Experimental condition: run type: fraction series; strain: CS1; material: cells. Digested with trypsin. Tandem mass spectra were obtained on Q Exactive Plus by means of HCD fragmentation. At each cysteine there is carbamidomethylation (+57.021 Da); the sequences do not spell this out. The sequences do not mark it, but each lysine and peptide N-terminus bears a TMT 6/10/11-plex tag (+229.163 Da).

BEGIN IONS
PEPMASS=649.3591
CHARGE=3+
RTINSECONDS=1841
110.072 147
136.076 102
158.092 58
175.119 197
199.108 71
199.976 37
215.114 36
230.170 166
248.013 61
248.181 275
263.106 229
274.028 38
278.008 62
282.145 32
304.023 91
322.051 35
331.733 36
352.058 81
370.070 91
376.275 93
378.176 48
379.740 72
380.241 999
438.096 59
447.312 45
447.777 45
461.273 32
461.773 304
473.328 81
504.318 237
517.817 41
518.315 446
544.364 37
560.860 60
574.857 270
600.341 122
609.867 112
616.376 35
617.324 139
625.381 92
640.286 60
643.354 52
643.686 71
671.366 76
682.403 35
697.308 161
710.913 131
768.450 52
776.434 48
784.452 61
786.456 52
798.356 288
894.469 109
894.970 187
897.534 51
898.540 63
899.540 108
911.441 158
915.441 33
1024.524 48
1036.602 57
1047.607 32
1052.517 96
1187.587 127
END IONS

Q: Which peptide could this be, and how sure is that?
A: KGDYIITGGGMYGR
Est. probability: 99%

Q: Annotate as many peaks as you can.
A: [(136.076, "imm(Y)"), (158.092, "y1-17"), (175.119, "y1"), (215.114, "y2-17"), (230.170, "intact tag"), (378.176, "y3-17"), (380.241, "b3(2+)"), (461.773, "b4(2+)"), (518.315, "b5(2+)"), (574.857, "b6(2+)"), (616.376, "b7-18(2+)"), (625.381, "b7(2+)"), (640.286, "y6"), (643.354, "prec-18(3+)"), (643.686, "prec-17(3+)"), (682.403, "b9(2+)"), (697.308, "y7"), (710.913, "b10(2+)"), (776.434, "b11(2+)"), (798.356, "y8"), (911.441, "y9"), (1024.524, "y10"), (1187.587, "y11")]

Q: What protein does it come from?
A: Sec translocon accessory complex subunit YajC (yajC, A0A6P1ZHS1), residues 62 to 75.

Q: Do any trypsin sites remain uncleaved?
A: The chain stayed uncut after K1, which makes 1.

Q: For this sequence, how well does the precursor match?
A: Since the calculated m/z is 649.3572, the error works out to +3.0 ppm.